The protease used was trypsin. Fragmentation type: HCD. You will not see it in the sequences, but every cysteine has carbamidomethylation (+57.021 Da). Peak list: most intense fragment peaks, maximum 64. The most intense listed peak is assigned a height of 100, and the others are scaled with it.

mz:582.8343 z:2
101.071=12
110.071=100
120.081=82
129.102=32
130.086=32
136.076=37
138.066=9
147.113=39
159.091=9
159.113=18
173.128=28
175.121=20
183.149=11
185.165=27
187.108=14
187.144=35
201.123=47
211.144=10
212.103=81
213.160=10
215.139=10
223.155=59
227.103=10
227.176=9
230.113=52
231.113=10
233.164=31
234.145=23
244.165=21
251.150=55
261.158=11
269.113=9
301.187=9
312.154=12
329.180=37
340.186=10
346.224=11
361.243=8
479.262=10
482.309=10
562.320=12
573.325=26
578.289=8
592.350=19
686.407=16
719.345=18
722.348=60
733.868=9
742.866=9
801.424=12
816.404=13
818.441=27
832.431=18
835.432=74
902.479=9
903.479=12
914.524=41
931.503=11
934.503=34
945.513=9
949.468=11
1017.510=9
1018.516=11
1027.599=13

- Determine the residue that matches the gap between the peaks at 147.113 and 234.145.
  Here the gap is 87.032, a match for serine (S) with its residue mass of 87.032.

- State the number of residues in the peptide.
  The peptide has 10 residues.

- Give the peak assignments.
  imm. H (110.071); y1-H2O (129.102); y1-NH3 (130.086); y1 (147.113); a2 (223.155); y2 (234.145); b2 (251.150); int. LPE (340.186); b3-H2O (346.224); b4 (479.262); y5 (573.325); b5 (592.350); y6 (686.407); b7 (818.441); y8 (914.524); y9 (1027.599)

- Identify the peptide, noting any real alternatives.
  HLLDLPEISK, probability 0.99

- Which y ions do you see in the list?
  y1, y2, y5, y6, y8 and y9.

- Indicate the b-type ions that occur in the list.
  b2, b4, b5 and b7.